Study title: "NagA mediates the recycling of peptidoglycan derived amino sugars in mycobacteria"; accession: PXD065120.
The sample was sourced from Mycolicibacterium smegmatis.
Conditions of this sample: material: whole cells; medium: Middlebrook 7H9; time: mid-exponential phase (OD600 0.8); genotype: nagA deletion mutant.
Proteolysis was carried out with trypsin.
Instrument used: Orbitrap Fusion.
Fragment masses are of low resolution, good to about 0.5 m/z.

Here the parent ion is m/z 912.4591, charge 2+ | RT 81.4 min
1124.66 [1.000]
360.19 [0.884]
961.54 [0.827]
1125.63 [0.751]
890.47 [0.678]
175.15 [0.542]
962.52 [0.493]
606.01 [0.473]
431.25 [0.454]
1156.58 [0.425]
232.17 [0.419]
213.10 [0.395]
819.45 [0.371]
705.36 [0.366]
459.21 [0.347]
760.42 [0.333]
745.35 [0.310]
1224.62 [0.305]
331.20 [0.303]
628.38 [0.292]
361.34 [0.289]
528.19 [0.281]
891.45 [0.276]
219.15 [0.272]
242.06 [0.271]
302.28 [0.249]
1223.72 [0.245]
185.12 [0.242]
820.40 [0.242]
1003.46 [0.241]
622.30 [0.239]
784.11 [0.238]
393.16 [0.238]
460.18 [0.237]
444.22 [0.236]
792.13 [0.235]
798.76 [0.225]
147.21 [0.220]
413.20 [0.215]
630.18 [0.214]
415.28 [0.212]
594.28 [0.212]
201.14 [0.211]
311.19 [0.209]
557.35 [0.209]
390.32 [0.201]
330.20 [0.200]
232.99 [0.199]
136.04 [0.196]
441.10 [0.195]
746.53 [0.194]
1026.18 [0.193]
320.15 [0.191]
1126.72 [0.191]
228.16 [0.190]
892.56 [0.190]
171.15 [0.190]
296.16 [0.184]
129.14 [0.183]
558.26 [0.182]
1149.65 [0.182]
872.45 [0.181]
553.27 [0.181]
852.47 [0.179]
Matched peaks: {"y1 +R": 175.15, "y2 +G": 232.17, "y3 +V": 331.20, "y4 +I": 444.22, "y7 +GGF": 705.36, "y8 +N": 819.45, "y9 +A": 890.47, "y10 +A": 961.54, "y11 +Y": 1124.66, "y12 +V": 1223.72, "y15++ +PDM(ox)": 792.13, "b2 +AG": 129.14, "b3 +L": 242.06, "y9-H2O": 872.45, "a4": 311.19, "immonium Y": 136.04, "y8 13C": 820.40, "y9 13C": 891.45, "y10 13C": 962.52, "y11 13C": 1125.63}
Candidate: AGLPDM(ox)VYAANGGFIVGR, confident
Formula: C81H126N22O24S
Monoisotopic mass: 1822.9036 Da
Precursor error: +0.0 ppm
Matched intensity: 41%
Observed mass: 1822.904 Da